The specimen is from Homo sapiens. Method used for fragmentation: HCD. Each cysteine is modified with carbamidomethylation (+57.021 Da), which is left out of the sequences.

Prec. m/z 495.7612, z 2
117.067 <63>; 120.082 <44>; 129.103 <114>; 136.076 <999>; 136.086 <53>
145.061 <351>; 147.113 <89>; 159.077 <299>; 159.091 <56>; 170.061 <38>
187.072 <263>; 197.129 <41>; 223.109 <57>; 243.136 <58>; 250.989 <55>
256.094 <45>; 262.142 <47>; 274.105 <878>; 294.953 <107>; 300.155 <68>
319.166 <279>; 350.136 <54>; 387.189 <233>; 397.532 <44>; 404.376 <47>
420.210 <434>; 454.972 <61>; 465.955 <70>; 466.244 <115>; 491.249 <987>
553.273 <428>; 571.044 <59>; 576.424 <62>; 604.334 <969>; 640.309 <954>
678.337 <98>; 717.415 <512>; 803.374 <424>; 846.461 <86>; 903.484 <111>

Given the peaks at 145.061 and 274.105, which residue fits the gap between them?
The residue matching the gap of 129.044 is glutamate (E), residue mass 129.043.

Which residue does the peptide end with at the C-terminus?
K (lysine).

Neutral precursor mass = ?
The neutral mass is 989.508 Da, from (m/z − 1.00728) × 2.

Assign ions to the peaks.
a2 = 117.067, y1-H2O = 129.103, b2 = 145.061, y1 = 147.113, int TG = 159.077, int GE = 187.072, int EL = 243.136, b3-H2O = 256.094, y2 = 262.142, b3 = 274.105, int GEL = 300.155, y3 = 319.166, b4 = 387.189, y4 = 420.210, y5 = 491.249, y6 = 604.334, y7 = 717.415, y8 = 846.461, y9 = 903.484

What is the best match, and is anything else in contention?
SGELLATGDK
How sure: 0.99
Next best: nothing close